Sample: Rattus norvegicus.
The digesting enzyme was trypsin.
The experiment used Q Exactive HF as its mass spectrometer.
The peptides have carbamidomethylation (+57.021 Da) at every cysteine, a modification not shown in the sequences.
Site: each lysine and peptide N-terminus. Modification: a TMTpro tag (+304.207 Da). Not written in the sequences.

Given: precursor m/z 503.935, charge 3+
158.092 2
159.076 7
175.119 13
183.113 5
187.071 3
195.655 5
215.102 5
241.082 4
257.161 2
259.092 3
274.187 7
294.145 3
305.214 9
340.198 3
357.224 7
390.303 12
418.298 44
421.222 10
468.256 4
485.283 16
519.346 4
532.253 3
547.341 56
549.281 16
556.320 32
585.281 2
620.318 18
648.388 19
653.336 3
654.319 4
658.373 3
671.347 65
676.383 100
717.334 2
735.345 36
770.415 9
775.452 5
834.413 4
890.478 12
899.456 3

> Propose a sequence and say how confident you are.
IEEVDAQM[Oxidation]VR
Probability: 0.99
Lower-ranked matches: none

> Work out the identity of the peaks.
| m/z | ion |
|---|---|
| 158.092 | y1-NH3 |
| 159.076 | internal DA-CO |
| 175.119 | y1 |
| 187.071 | internal DA |
| 215.102 | internal VD |
| 241.082 | internal EE-H2O |
| 257.161 | y2-NH3 |
| 259.092 | internal EE |
| 274.187 | y2 |
| 305.214 | tag ion |
| 357.224 | y3-CH4SO |
| 390.303 | a1 |
| 418.298 | b1 |
| 421.222 | y3 |
| 485.283 | y4-CH4SO |
| 519.346 | a2 |
| 532.253 | y4-NH3 |
| 547.341 | b2 |
| 549.281 | y4 |
| 556.320 | y5-CH4SO |
| 620.318 | y5 |
| 648.388 | a3 |
| 658.373 | b3-H2O |
| 671.347 | y6-CH4SO |
| 676.383 | b3 |
| 717.334 | y6-H2O |
| 735.345 | y6 |
| 770.415 | y7-CH4SO |
| 775.452 | b4 |
| 834.413 | y7 |
| 890.478 | b5 |
| 899.456 | y8-CH4SO |

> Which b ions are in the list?
b1, b2, b3, b4 and b5.

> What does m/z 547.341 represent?
The peak at m/z 547.341 comes from b2, that is, the first 2 residues (IE), charge 1+.

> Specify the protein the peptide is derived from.
Cytochrome b-c1 complex subunit 1, mitochondrial (Uqcrc1, Q68FY0), residues 433 to 442.